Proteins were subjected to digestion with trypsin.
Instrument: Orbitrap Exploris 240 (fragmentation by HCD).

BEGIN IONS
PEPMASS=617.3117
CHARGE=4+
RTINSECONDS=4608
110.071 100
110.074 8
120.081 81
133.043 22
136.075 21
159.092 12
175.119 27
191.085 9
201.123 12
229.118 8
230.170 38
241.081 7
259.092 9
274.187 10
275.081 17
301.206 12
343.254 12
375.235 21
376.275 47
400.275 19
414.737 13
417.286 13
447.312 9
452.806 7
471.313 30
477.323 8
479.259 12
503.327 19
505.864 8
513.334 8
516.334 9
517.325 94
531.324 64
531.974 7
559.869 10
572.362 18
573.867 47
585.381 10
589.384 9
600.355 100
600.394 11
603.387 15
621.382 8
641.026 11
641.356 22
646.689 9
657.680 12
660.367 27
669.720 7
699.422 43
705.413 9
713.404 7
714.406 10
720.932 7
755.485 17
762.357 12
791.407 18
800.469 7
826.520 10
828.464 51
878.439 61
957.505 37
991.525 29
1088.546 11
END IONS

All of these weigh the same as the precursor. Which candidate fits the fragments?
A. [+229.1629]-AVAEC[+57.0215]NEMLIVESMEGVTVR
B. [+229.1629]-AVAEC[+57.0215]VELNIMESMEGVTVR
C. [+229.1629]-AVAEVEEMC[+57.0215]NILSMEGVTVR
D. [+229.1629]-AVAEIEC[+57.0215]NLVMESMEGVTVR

C, which is [+229.1629]-AVAEVEEMC[+57.0215]NILSMEGVTVR. b and y ions matched to peaks: 11 for A, 11 for B, 16 for C and 11 for D.

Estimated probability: 0.99
Peak labels:
- 600.355: b4
- 531.324: y5
- 878.439: y8
- 828.464: b6
- 699.422: b5
- 230.170: cleaved tag
- 957.505: b7
- 471.313: b3
- 991.525: y9
- 660.367: y6
- 175.119: y1
- 133.043: imm. C(cam)
- 375.235: y3
- 400.275: b2
- 572.362: a4
- 791.407: y7
- 301.206: b1
- 1088.546: b8
- 274.187: y2
- 800.469: a6